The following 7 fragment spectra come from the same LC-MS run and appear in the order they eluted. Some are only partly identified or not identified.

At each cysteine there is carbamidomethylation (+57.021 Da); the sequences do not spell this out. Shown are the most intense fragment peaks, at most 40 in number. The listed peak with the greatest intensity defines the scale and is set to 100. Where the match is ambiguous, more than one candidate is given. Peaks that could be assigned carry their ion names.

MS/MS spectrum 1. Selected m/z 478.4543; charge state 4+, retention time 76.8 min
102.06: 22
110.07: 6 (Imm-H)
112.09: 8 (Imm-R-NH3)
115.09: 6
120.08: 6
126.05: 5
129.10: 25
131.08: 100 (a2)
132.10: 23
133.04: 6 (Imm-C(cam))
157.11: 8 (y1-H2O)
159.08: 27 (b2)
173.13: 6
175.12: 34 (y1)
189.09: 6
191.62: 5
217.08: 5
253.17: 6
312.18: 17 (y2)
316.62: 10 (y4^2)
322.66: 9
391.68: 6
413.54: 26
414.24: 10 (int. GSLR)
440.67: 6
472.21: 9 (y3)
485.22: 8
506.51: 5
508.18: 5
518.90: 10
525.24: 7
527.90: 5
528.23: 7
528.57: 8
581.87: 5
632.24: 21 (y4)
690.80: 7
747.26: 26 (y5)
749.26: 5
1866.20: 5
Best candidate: SAGSLRPSQS[+79.9663]LDCCHR
Probability: 0.35
Other contenders: SAGSLRPS[+79.9663]QSLDCCHR (0.35); SAGS[+79.9663]LRPSQSLDCCHR (0.20)
The doubt is over which residue is modified.
From protein: DENN domain-containing protein 1C (DENND1C, Q8IV53) | Location: 573-588 | Organism: Homo sapiens | Measured neutral mass: 1909.788 Da

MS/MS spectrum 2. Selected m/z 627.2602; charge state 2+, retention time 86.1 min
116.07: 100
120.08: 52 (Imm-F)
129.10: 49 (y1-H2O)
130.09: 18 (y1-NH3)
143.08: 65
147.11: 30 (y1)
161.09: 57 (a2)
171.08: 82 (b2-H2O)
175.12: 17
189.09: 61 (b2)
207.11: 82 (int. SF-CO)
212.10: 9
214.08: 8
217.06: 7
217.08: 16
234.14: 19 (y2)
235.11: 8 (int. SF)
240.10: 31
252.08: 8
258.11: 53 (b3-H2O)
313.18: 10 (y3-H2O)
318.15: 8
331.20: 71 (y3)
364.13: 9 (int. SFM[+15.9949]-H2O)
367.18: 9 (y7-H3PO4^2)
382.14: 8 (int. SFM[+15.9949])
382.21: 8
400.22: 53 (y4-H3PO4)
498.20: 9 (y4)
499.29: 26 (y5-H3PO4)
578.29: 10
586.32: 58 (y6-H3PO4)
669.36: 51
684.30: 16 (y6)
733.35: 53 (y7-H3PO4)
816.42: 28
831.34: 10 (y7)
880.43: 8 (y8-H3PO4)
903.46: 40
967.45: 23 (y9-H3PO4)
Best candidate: STSFM[+15.9949]SVS[+79.9663]PSK
Probability: 0.99
Other contenders: none found
Mods: oxidation on M5 and phosphorylation on S8 | Chemical formula: C49H81N12O22PS | Precursor error: +0.9 ppm | Matched intensity: 68% | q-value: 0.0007 | From protein: DEP domain-containing mTOR-interacting protein (DEPTOR, Q8TB45) | Location: 258-268 | Organism: Homo sapiens | Measured neutral mass: 1252.506 Da | Stretches of unproven order: S1-T2, S3-F4, S6-V7

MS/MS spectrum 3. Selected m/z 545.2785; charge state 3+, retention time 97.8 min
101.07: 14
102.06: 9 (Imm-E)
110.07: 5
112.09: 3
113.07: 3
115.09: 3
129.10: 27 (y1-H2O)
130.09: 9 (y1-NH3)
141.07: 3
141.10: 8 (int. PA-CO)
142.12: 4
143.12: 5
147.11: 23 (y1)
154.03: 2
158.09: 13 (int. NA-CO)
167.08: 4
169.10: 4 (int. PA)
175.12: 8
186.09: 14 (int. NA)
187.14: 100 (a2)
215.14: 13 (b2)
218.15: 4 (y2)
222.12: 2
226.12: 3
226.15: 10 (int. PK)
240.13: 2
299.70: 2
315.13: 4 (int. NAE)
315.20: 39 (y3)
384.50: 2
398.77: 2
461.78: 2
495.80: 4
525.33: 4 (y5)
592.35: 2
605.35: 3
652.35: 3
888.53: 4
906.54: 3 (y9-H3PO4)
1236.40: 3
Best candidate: TLNAETPKSS[+79.9663]PLPAK
Probability: 0.65
Other contenders: TLNAETPKS[+79.9663]SPLPAK (0.15); TLNAET[+79.9663]PKSSPLPAK (0.10)
The doubt is over which residue is modified.
From protein: 7SK snRNA methylphosphate capping enzyme (MEPCE, Q7L2J0) | Location: 208-222 | Organism: Homo sapiens | Measured neutral mass: 1632.814 Da

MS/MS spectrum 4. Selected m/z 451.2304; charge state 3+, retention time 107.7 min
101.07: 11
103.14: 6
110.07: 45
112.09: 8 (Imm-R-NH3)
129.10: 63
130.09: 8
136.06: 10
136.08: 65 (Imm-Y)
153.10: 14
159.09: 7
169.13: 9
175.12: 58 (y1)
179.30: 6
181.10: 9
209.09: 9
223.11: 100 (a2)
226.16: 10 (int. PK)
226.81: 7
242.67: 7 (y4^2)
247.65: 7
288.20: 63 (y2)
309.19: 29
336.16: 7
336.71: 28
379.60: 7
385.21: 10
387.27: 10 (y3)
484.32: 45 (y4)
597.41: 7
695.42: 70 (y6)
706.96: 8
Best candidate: SYT[+79.9663]PKPNPVIR
Probability: 0.45
Other contenders: S[+79.9663]YTPKPNPVIR (0.45); SY[+79.9663]TPKPNPVIR (0.05)
The doubt is over which residue is modified.
From protein: MAX gene-associated protein (MGA, Q8IWI9) | Location: 1211-1221 | Organism: Homo sapiens | Measured neutral mass: 1350.669 Da

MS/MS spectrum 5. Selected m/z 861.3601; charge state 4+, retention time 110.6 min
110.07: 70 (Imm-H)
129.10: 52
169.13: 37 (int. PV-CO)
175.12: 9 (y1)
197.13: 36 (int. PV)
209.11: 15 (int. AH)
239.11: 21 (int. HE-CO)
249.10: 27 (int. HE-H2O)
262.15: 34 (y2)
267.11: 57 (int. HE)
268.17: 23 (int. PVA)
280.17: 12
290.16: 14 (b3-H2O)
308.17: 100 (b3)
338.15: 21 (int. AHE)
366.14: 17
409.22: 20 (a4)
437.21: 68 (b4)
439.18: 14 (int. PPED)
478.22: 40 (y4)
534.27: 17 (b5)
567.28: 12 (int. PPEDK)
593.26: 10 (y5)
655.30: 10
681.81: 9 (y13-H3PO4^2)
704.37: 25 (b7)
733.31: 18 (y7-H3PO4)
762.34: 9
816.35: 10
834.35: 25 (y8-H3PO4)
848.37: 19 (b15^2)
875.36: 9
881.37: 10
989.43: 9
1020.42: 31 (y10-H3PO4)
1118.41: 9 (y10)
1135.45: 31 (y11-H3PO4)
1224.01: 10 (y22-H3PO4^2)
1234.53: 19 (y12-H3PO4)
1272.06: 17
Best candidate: VAHEPVAPPEDKES[+79.9663]ESEAKVDGETAS[+79.9663]DSESR
Probability: 0.65
Other contenders: VAHEPVAPPEDKESES[+79.9663]EAKVDGETAS[+79.9663]DSESR (0.30)
The doubt is over which residue is modified.
From protein: Phosphatidate cytidylyltransferase 2 (CDS2, O95674) | Location: 8-38 | Organism: Homo sapiens | Measured neutral mass: 3441.411 Da

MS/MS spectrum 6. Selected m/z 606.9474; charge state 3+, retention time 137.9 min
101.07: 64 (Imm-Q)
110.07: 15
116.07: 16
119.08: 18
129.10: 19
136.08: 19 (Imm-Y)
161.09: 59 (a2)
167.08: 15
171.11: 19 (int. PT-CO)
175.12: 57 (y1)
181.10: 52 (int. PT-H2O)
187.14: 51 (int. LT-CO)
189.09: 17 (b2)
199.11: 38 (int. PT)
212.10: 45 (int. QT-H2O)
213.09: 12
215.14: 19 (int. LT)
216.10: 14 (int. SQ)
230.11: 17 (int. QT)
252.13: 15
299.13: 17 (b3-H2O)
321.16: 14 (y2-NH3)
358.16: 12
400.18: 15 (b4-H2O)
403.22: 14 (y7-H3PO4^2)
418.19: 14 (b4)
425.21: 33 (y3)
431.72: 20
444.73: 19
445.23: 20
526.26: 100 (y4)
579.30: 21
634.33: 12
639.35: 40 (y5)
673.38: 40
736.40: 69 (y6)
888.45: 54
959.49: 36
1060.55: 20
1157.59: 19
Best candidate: TSQTQPTATS[+79.9663]PLTSYR
Probability: 0.90
Other contenders: TSQTQPTAT[+79.9663]SPLTSYR (0.05)
The doubt is over which residue is modified.
Mods: phosphorylation on S10 | Chemical formula: C73H120N21O31P | Precursor error: +0.4 ppm | Matched intensity: 67% | From protein: RAS protein activator like-3 (RASAL3, Q86YV0) | Location: 9-24 | Organism: Homo sapiens | Measured neutral mass: 1817.820 Da | Stretches of unproven order: T1-S2, Q3-T4, Q5-S10, S14-Y15

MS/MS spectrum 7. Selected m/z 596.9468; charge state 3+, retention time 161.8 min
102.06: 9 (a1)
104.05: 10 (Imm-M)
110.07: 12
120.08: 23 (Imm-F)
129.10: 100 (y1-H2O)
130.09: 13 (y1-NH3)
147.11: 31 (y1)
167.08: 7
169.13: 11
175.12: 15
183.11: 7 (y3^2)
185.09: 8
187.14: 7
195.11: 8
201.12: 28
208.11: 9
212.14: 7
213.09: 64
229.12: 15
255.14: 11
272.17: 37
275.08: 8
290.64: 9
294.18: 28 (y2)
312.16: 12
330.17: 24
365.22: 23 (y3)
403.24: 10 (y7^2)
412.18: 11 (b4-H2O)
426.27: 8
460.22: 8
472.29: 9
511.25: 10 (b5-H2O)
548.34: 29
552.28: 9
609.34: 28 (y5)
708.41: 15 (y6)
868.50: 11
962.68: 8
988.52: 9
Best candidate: EGKDVNSSS[+79.9663]PVMLAFK
Probability: 0.50
Other contenders: EGKDVNSS[+79.9663]SPVMLAFK (0.20); EGKDVNS[+79.9663]SSPVMLAFK (0.20)
The doubt is over which residue is modified.
From protein: Translin-associated protein X (TSNAX, Q99598) | Location: 25-40 | Organism: Homo sapiens | Measured neutral mass: 1787.819 Da

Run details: Sample origin: Homo sapiens. Conditions of this sample: health: multiple myeloma; strain: MM.1S; extract: phosphopeptide enrichment (Fe3+-IMAC). Cleaved with trypsin. Peptides were fragmented with HCD and the spectra were recorded on Q Exactive Plus.